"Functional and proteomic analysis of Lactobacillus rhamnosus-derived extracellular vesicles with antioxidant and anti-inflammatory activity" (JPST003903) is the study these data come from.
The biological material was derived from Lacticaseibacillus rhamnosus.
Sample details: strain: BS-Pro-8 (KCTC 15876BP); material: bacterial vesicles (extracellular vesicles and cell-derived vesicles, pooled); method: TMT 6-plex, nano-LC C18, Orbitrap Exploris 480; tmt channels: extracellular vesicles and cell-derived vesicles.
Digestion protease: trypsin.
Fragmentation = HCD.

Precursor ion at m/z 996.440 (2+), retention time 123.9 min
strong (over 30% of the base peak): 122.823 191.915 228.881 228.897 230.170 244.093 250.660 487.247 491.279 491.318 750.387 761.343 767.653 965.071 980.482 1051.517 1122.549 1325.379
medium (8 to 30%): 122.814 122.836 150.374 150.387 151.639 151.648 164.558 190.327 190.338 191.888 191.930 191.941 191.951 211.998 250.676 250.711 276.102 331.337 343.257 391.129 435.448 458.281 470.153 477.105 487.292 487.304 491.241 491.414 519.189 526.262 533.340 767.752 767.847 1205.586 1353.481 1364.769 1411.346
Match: [+229.1629]-IDEYTEAAM[+15.9949]QDQDAF
Estimated confidence: 65%
Precursor neutral mass: 1990.865 Da
Fragment ions: 230.170 cleaved tag, 343.257 b1, 391.129 int(M[+15.9949]QD), 458.281 b2, 519.189 int(M[+15.9949]QDQ), 750.387 b4, 980.482 b6, 1051.517 b7, 1122.549 b8, 1205.586 b9-CH4SO